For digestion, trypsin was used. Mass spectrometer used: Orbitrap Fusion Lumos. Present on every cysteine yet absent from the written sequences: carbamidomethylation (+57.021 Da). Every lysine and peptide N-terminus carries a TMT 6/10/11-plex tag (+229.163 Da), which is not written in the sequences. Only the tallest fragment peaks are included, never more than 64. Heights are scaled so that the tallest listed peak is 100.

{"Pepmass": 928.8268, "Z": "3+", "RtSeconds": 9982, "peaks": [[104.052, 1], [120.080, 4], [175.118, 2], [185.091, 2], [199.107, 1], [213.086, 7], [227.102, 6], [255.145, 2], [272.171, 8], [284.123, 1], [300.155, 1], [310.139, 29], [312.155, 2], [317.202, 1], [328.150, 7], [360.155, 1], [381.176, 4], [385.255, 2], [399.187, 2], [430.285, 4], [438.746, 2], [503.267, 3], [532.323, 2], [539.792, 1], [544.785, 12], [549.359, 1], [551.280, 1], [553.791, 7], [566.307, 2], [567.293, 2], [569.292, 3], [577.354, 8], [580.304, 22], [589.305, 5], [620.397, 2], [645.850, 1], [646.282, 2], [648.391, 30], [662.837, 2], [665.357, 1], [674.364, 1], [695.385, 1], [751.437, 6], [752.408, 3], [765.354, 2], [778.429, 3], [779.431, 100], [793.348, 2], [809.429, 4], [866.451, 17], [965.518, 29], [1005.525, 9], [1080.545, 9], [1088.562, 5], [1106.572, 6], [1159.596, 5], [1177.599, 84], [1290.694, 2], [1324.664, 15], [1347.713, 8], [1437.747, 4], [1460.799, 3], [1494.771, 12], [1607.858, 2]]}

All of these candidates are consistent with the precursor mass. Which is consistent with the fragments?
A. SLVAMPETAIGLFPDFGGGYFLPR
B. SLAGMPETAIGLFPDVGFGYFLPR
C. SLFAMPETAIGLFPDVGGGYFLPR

Choose C, SLFAMPETAIGLFPDVGGGYFLPR. How many b and y ions match? 10 for A, 8 for B and 27 for C.

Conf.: 0.99
Peak identities: 104.052 [imm. M], 120.080 [imm. F], 175.118 [y1], 185.091 [PD-CO internal], 199.107 [PE-CO internal], 213.086 [PD internal], 227.102 [PE internal], 255.145 [y2-NH3], 272.171 [y2], 310.139 [PET-H2O internal], 312.155 [PDV internal], 317.202 [b1], 328.150 [PET internal], 360.155 [FPD internal], 385.255 [y3], 399.187 [PETA internal], 430.285 [b2], 532.323 [y4], 549.359 [a3], 569.292 [PETAIG internal], 577.354 [b3], 589.305 [y11++], 620.397 [a4], 648.391 [b4], 662.837 [y12++], 695.385 [y5], 751.437 [a5], 752.408 [y6], 779.431 [b5], 809.429 [y7], 866.451 [y8], 965.518 [y9], 1005.525 [b7], 1080.545 [y10], 1088.562 [b8-H2O], 1106.572 [b8], 1159.596 [b9-H2O], 1177.599 [b9], 1290.694 [b10], 1324.664 [y12], 1347.713 [b11], 1437.747 [y13], 1460.799 [b12], 1494.771 [y14], 1607.858 [b13]